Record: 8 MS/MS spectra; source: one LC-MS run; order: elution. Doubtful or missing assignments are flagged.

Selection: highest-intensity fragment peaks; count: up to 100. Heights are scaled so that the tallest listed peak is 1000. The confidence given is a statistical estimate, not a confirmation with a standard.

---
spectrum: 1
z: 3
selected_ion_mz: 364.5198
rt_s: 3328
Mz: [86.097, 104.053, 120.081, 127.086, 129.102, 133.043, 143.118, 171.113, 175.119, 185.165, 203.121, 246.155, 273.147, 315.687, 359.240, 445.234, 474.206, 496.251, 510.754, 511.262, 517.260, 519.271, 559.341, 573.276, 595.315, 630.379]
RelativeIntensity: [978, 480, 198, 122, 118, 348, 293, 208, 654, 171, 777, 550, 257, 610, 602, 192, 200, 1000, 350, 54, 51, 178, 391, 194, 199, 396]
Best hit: AMRDVC[Carbamidomethyl]IAR
How sure: 99%
Bonds covered: 7 of 8
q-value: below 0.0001
Species: Pseudomonas putida
Order not fixed by the main ion series: R3-D4
Fragment matches: Imm-L/I (86.097); Imm-M (104.053); Imm-C(cam) (133.043); y1+ (175.119); y2+ (246.155); y3+ (359.240); y7++ (445.234); b4+ (474.206); y8++ (510.754); y4+ (519.271); b5+ (573.276)

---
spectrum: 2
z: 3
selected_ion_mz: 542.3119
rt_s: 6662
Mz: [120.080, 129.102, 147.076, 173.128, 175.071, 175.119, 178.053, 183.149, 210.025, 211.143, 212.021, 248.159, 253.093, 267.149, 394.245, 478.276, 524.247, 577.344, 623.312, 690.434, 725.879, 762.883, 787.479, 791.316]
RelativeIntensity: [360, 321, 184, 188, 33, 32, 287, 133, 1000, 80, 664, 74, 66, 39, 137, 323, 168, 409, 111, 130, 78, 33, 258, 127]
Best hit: SLDHAVSKPLVFVGR
How sure: 99%
Bonds covered: 7 of 14
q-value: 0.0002
Species: Pseudomonas putida
Order not fixed by the main ion series: S1-A5, S7-K8, F12-G14
Fragment matches: Imm-F (120.080); a2+ (173.128); y1+ (175.119); int PL-CO (183.149); int PL (211.143); int DH (253.093); y7++ (394.245); y4+ (478.276); b5+ (524.247); y5+ (577.344); b6+ (623.312); y6+ (690.434); y7+ (787.479)

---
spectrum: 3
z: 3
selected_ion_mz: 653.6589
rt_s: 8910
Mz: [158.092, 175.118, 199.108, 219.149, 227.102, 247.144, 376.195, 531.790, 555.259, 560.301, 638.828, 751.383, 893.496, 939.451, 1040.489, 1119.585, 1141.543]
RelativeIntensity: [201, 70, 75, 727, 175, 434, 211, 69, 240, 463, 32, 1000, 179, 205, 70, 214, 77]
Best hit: FVILDTETTGMPVGEGHR
How sure: 90%
Bonds covered: 7 of 17
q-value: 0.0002
Species: Pseudomonas putida
Order not fixed by the main ion series: F1-V2, I3-E7, G10-M11, P12-V13, G14-H17
Fragment matches: y1-NH3+ (158.092); y1+ (175.118); a2+ (219.149); b2+ (247.144); y7++ (376.195); y5+ (555.259); y7+ (751.383); y9+ (939.451); y10+ (1040.489); y11+ (1141.543)

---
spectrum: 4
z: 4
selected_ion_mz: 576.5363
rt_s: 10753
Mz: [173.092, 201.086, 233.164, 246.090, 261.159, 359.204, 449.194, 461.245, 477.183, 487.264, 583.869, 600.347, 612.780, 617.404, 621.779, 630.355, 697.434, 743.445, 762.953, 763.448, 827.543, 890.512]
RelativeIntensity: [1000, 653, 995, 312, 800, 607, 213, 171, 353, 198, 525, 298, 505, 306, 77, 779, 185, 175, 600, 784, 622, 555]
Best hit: MREHDIDMLTLGQYLQPSR
How sure: 90%
Bonds covered: 5 of 18
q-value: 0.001
Species: Pseudomonas putida
Order not fixed by the main ion series: M1-D7, M8-T10, L11-Y14, P17-R19
Fragment matches: y3+ (359.204); b7++ (449.194); y4+ (487.264); y5+ (600.347); b10-H2O++ (612.780); b10++ (621.779)

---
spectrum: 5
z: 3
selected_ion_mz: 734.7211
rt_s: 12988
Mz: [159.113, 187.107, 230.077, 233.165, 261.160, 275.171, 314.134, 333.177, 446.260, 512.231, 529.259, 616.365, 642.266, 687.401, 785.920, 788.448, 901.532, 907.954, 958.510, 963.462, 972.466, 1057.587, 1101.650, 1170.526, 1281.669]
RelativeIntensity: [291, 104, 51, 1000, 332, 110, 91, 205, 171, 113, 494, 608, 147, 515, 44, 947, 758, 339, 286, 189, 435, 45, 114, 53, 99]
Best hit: SVDNLPTDSTASILTAGLLGEK
How sure: 90%
Bonds covered: 9 of 21
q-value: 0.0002
Species: Pseudomonas putida
Order not fixed by the main ion series: S1-V2, D3-L5, P6-A11, S12-I13, G17-L18, G20-K22
Fragment matches: a2+ (159.113); b2+ (187.107); int DN (230.077); int PTD (314.134); y3+ (333.177); y4+ (446.260); b5-NH3+ (512.231); b5+ (529.259); y6+ (616.365); y7+ (687.401); y8+ (788.448); y9+ (901.532); y11+ (1101.650); b12-H2O+ (1170.526)

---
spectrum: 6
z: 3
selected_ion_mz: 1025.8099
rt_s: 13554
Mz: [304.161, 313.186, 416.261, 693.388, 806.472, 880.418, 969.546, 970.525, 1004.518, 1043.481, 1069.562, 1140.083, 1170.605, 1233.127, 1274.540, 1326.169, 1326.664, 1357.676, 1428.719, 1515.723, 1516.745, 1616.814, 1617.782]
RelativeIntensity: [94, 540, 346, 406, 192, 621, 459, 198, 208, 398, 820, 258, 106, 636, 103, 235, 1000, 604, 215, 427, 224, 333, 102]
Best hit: HLTDADNIYC[Carbamidomethyl]AGGATSAC[Carbamidomethyl]DLYIYLIER
How sure: 65%
Not ruled out: HLTDADNLYC[Carbamidomethyl]AGGATSAC[Carbamidomethyl]DLYIYLIER [20%]
Leucine and isoleucine cannot be told apart here.
Fragment matches for the first candidate: y2+ (304.161); y5+ (693.388); y6+ (806.472); b8+ (880.418); y7+ (969.546); b9+ (1043.481); b11+ (1274.540); y10+ (1357.676); y11+ (1428.719); y12+ (1515.723); y13+ (1616.814)

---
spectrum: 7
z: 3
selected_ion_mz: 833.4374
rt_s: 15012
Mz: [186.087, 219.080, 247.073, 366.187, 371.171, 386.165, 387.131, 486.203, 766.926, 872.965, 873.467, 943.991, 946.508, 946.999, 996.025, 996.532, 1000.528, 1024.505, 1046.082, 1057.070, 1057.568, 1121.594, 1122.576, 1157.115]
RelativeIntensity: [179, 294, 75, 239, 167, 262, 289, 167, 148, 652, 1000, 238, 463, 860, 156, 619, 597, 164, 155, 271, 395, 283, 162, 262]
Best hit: NAAEILDDAERQIFQIAEARPK
How sure: 60%
Fragment matches: b2+ (186.087); b4+ (386.165); y16++ (943.991); y17++ (1000.528); y18++ (1057.070); y18++ iso1 (1057.568); y19++ (1121.594); y20++ (1157.115)

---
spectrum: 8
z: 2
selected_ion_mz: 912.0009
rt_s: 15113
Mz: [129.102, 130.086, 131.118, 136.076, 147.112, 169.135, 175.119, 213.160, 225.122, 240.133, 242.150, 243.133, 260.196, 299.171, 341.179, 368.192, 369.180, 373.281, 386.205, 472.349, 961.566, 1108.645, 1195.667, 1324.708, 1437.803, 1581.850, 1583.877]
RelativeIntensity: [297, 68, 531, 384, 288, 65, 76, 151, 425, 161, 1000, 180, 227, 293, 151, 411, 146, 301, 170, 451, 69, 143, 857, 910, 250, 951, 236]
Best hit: LQGSIESFDQFVVLLK
How sure: 99%
Bonds covered: 11 of 15
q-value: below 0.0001
Species: Pseudomonas putida
Order not fixed by the main ion series: L1-Q2, D9-V12
Fragment matches: y1-H2O+ (129.102); y1-NH3+ (130.086); y1+ (147.112); int VL (213.160); b2-NH3+ (225.122); b2+ (242.150); int IE (243.133); y2+ (260.196); b3+ (299.171); b4-H2O+ (368.192); b4-NH3+ (369.180); y3+ (373.281); b4+ (386.205); y4+ (472.349); y8+ (961.566); y9+ (1108.645); y10+ (1195.667); y11+ (1324.708); y12+ (1437.803); y14+ (1581.850)

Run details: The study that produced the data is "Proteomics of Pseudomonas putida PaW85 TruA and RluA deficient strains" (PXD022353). Organism of origin: Pseudomonas putida KT2440. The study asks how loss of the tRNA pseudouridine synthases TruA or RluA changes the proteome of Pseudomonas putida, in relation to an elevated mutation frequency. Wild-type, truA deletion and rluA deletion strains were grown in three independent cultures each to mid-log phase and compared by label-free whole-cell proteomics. The peptides result from digestion with trypsin. Which instrument? LTQ Orbitrap XL.